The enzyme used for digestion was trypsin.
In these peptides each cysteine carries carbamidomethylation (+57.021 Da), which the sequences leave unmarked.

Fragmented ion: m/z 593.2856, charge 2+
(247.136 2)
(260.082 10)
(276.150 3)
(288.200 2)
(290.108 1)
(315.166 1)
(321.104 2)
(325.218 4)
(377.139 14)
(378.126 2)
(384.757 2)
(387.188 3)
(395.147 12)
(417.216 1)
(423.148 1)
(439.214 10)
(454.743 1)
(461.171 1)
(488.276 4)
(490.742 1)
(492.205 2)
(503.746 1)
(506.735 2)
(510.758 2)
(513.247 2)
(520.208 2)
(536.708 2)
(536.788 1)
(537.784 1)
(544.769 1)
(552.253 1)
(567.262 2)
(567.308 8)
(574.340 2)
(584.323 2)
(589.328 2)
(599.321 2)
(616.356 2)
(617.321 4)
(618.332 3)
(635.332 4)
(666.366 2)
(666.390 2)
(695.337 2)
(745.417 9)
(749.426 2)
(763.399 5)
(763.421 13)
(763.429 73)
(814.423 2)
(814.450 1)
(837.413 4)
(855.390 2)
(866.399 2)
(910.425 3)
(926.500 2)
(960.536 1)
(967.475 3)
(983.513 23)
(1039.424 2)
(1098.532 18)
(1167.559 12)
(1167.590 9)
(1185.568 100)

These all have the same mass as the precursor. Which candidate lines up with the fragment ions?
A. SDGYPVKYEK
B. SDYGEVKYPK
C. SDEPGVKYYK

Candidate A.

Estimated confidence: almost certain, 99%
Interpreted peaks: 260.082: b3, 276.150: y2, 423.148: b4, 439.214: y3, 454.743: y7-H2O(2+), 492.205: a5, 520.208: b5, 567.308: y4, 666.390: y5, 745.417: y6-H2O, 763.429: y6, 910.425: b8, 926.500: y7, 983.513: y8, 1098.532: y9, 1185.568: prec